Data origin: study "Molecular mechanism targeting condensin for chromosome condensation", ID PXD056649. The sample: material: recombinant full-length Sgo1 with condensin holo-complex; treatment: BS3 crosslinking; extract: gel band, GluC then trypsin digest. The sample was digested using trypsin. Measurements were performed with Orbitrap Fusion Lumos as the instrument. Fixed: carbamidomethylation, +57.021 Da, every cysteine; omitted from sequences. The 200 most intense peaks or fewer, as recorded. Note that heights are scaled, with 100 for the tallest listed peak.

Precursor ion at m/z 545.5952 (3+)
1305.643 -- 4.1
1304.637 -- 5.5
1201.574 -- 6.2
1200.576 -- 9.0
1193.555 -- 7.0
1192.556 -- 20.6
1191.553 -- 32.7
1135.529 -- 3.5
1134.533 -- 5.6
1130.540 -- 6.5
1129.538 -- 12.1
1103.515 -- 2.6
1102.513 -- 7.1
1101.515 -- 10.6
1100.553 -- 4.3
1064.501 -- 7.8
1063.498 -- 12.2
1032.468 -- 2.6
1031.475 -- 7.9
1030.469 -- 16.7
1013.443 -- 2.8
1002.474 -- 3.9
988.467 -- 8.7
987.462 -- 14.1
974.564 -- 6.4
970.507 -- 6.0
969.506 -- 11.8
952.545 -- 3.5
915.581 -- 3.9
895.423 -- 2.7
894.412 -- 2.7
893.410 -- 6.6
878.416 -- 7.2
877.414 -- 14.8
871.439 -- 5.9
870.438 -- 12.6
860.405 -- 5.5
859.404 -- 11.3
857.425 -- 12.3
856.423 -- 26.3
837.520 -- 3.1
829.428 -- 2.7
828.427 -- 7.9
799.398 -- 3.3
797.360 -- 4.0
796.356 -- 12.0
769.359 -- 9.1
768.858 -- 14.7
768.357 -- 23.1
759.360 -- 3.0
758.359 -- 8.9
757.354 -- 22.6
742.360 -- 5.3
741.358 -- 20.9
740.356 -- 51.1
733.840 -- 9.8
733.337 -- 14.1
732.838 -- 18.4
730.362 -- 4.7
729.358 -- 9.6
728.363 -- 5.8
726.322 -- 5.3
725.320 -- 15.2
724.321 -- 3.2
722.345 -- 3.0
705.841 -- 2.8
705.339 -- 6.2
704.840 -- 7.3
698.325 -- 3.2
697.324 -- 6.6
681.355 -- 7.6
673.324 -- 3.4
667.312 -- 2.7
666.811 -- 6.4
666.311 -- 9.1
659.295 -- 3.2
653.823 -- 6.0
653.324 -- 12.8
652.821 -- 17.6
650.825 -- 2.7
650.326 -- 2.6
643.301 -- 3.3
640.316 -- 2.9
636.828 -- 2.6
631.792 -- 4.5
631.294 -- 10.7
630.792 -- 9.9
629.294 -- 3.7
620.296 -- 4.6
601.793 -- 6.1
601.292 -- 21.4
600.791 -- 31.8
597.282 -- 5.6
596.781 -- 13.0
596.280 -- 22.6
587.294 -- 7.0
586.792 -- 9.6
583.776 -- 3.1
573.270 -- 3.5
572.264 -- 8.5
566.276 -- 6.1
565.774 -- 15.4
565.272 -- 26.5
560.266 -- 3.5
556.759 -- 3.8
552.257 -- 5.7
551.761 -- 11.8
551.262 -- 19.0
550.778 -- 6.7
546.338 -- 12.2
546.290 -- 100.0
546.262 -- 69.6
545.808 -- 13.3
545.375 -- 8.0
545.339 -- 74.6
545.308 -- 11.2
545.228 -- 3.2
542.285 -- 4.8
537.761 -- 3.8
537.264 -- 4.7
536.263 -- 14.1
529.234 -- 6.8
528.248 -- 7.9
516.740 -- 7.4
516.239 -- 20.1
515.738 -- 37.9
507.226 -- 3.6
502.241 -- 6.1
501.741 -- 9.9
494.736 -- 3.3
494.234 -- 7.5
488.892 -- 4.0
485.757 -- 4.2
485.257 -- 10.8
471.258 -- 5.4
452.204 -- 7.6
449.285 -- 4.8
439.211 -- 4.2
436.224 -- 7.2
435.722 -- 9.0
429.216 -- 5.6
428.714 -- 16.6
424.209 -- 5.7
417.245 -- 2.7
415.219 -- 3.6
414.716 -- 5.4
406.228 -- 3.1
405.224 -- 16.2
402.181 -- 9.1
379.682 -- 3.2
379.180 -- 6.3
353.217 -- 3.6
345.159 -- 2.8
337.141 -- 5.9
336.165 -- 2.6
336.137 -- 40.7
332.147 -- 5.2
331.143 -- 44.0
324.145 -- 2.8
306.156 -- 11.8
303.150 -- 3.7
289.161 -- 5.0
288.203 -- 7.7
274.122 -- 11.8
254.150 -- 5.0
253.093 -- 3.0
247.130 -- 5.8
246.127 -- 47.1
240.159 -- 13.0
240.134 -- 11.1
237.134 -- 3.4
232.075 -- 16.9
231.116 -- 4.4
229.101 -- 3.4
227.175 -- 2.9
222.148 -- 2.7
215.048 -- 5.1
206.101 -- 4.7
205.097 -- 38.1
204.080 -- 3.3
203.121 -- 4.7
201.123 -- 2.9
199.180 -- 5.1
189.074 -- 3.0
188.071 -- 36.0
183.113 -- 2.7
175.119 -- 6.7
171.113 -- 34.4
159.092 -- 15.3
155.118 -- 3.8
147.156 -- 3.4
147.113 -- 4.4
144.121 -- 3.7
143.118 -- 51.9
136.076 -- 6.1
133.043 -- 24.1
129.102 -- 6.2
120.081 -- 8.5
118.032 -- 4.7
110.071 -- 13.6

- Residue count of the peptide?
  Residue count: 14.

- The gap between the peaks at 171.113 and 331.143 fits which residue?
  That is a gap of 160.030, so it matches cysteine (C) with carbamidomethylation (residue mass 160.031).

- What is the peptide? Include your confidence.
  VACIGAWHPAHVMW
Est. probability: 99%
Runners-up: nothing close

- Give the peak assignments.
  110.07 → imm. H
133.04 → imm. C(cam)
143.12 → a2
144.12 → a2 isotope
159.09 → imm. W
171.11 → b2
205.10 → y1
206.10 → y1 isotope
303.15 → a3
306.16 → internal HPA
331.14 → b3
332.15 → b3 isotope
336.14 → y2
337.14 → y2 isotope
345.16 → internal ACI
402.18 → internal ACIG
405.22 → internal PAHV
406.23 → internal PAHV isotope
439.21 → y7++
452.20 → internal GAWH
488.89 → y12+++
536.26 → internal PAHVM
537.26 → internal PAHVM isotope
572.26 → y4
573.27 → y4 isotope
596.28 → y10++
596.78 → y10++ isotope
597.28 → y10++ 2nd isotope
600.79 → b11++
601.29 → b11++ isotope
601.79 → b11++ 2nd isotope
643.30 → y5
650.33 → b12++
650.83 → b12++ isotope
652.82 → y11++
653.32 → y11++ isotope
653.82 → y11++ 2nd isotope
732.84 → y12++
733.34 → y12++ isotope
733.84 → y12++ 2nd isotope
740.36 → y6
741.36 → y6 isotope
742.36 → y6 2nd isotope
768.36 → y13++
768.86 → y13++ isotope
769.36 → y13++ 2nd isotope
877.41 → y7
878.42 → y7 isotope
895.42 → b8
1134.53 → y9
1135.53 → y9 isotope
1191.55 → y10
1192.56 → y10 isotope
1193.56 → y10 2nd isotope
1200.58 → b11
1201.57 → b11 isotope
1304.64 → y11
1305.64 → y11 isotope